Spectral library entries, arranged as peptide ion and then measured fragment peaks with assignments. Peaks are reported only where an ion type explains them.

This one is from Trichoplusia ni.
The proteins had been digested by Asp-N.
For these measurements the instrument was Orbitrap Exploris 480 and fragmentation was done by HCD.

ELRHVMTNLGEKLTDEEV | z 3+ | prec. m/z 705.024
peak 216.098 17 (TN internal)
peak 217.082 17 (TD internal)
peak 229.119 100 (y2-H2O)
peak 245.077 12 (DE internal)
peak 318.186 51 (b5^2)
peak 383.706 33 (b6^2)
peak 399.236 16 (b3)
peak 425.224 44 (b7-H2O^2)
peak 428.251 19 (LGEK internal)
peak 434.231 18 (b7^2)
peak 482.244 51 (b8-H2O^2)
peak 491.251 76 (b8^2)
peak 536.295 71 (b4)
peak 547.793 28 (b9^2)
peak 576.303 25 (b10^2)
peak 607.373 15 (a5)
peak 635.364 82 (b5)
peak 640.826 32 (b11^2)
peak 738.412 17 (a6)
peak 748.391 12 (b6-H2O)
peak 752.409 22 (b13-H2O^2)
peak 761.410 29 (b13^2)
peak 766.405 58 (b6)
peak 802.936 22 (b14-H2O^2)
peak 811.940 16 (b14^2)
peak 849.441 18 (b7-H2O)
peak 860.948 19 (b15-NH3^2)
peak 867.454 19 (b7)
peak 869.451 38 (b15^2)
peak 869.953 45 (b15^2 M+1)
peak 924.969 20 (b16-H2O^2)
peak 933.975 19 (b16^2)
peak 934.476 33 (b16^2 M+1)
peak 981.494 61 (b8)
peak 998.498 22 (b17^2)
peak 1001.484 13 (y9-H2O)
peak 1019.490 36 (y9)
peak 1066.585 17 (a9)
peak 1067.585 19 (a9 M+1)
peak 1094.582 23 (b9)
peak 1252.652 13 (a11)
peak 1280.645 49 (b11)
ID confidence: confident, 99%